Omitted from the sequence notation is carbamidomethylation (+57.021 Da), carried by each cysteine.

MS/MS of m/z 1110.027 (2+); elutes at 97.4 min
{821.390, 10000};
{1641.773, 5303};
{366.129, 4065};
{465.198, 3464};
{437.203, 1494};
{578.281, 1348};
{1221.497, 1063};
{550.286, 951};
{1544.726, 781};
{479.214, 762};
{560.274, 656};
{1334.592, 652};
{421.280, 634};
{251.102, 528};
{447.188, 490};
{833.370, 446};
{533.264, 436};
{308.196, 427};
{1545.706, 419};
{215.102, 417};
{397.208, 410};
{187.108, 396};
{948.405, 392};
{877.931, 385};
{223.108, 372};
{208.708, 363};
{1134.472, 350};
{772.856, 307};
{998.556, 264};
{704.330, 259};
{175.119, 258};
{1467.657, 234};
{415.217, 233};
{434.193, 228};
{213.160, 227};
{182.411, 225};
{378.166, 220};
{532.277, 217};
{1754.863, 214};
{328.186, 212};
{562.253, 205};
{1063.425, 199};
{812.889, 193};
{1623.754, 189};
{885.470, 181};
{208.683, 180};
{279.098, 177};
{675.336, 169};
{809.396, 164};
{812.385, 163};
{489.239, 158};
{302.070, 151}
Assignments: {"821.390": "y(16)++", "1641.773": "y(16)+", "366.129": "b(3)+", "465.198": "b(4)+", "437.203": "a(4)+", "578.281": "b(5)+", "1221.497": "y(12)+", "550.286": "a(5)+", "1544.726": "y(15)+", "560.274": "y(5)+", "1334.592": "y(13)+", "421.280": "internal-LPPL", "251.102": "b(2)+", "447.188": "b(4)-H2O+", "833.370": "y(8)+", "308.196": "internal-LPP", "215.102": "internal-DV", "187.108": "internal-DV-CO", "948.405": "y(9)+", "877.931": "y(17)++", "223.108": "a(2)+", "1134.472": "y(11)+", "772.856": "y(15)++", "998.556": "b(9)+", "704.330": "y(7)+", "175.119": "y(1)+", "213.160": "internal-VL", "378.166": "internal-YDV", "1754.863": "y(17)+", "328.186": "internal-DVL", "1063.425": "y(10)+", "812.889": "y(16)-H2O++ iso1", "1623.754": "y(16)-H2O+", "885.470": "b(8)+", "279.098": "internal-YD", "675.336": "b(6)+", "812.385": "y(16)-H2O++", "489.239": "y(4)+"}
Candidates, best first:
  SYDVLPPLLSADDEGSAAQDR (99%)
Formula: C94H147N25O37
Intensity explained: 90%
Bond coverage: 15 of 20
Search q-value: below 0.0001
Observed mass: 2218.039 Da
Order taken from the database: S1-Y2, P7-L8, G15-S16, A18-D20

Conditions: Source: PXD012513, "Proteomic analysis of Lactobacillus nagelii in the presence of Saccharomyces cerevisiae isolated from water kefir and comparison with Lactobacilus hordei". Experimental condition: organism: Liquorilactobacillus hordei; strain: TMW 1.1822; material: whole culture cells; treatment: none (single culture); time: 10 hour; medium: water kefir medium. Cleaved with trypsin. Instrument: Q Exactive HF, HCD.